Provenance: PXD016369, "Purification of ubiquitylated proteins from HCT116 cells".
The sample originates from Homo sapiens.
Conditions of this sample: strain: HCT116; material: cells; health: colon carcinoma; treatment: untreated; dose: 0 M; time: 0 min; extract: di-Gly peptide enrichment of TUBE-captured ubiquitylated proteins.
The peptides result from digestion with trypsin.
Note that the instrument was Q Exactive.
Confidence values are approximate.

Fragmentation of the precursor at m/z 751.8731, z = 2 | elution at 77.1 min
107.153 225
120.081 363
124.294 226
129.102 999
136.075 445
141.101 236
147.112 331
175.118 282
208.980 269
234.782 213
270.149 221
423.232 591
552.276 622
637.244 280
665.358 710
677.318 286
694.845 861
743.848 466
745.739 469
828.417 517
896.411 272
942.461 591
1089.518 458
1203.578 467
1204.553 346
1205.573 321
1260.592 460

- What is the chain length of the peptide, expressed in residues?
  The peptide is 11 residues long.

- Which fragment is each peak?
  175.118 -> y1 +R | 423.232 -> y3 +FT | 552.276 -> y4 +E | 665.358 -> y5 +I | 828.417 -> y6 +Y | 942.461 -> y7 +N | 1089.518 -> y8 +F | 1203.578 -> y9 +N | 1260.592 -> y10 +G | 120.081 -> Imm-F | 136.075 -> Imm-Y

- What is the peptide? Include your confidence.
  K(+114.04)GNFNYIEFTR (very high)

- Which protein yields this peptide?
  Myosin regulatory light chain 12A (MYL12A, P19105), residues 150 to 160 (other genes whose proteins hold it: 1).

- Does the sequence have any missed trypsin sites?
  Zero.